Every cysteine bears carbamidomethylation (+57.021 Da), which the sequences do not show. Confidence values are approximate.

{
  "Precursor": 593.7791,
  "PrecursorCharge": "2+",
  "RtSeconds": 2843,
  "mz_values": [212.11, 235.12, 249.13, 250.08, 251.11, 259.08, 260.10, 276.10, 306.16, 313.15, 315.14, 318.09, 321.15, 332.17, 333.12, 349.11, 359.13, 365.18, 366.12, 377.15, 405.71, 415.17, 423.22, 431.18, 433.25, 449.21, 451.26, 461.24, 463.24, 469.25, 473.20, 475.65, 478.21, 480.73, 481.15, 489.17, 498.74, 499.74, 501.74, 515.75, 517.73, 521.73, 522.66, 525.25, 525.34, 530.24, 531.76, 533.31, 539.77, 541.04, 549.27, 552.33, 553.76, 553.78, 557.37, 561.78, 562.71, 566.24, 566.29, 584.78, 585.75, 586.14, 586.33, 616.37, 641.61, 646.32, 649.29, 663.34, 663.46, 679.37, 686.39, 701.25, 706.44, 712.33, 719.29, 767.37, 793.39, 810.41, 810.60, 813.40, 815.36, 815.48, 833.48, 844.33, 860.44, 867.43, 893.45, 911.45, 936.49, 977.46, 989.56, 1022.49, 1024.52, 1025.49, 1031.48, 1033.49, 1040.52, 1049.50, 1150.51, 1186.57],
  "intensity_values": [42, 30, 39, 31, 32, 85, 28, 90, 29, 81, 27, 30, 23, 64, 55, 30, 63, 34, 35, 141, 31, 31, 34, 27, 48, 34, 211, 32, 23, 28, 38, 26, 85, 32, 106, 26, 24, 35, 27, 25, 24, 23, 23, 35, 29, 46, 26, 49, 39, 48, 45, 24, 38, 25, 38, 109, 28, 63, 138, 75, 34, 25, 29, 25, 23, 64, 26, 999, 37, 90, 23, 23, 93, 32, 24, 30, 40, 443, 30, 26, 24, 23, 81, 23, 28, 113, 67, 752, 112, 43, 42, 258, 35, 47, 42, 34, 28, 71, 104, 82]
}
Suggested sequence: M(ox)QTFPDLYR (0.99)
Modified residues: oxidation on M1 | Elemental formula: C53H79N13O16S | Calculated monoisotopic mass: 1185.5488 Da | Precursor mass error: -4.4 ppm | Explained intensity: 55% | Cleavages seen: 5 of 8 | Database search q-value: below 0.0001 | Source protein: Mitochondrial ornithine transporter 1 (SLC25A15, Q2KHW4) | Taxon: Bos taurus | Precursor neutral mass: 1185.544 Da | Order not fixed by the main ion series: M1-Q2, L7-R9
Peaks accounted for:
259.08	b2-NH3
276.10	b2
313.15	b3-CH4SO
321.15	y2-NH3
332.17	y5++
359.13	b3-H2O
377.15	b3
405.71	y6++
433.25	y3-H2O
451.26	y3
549.27	y4-NH3
561.78	parent-CH4SO++
566.29	y4
584.78	parent-H2O++
646.32	y5-NH3
663.34	y5
793.39	y6-NH3
810.41	y6
893.45	y7-H2O
911.45	y7
1022.49	y8-NH3

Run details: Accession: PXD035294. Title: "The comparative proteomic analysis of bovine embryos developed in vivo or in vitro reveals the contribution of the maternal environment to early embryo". The biological material was derived from Bos taurus. Protein cleavage by trypsin. MS/MS acquired on timsTOF.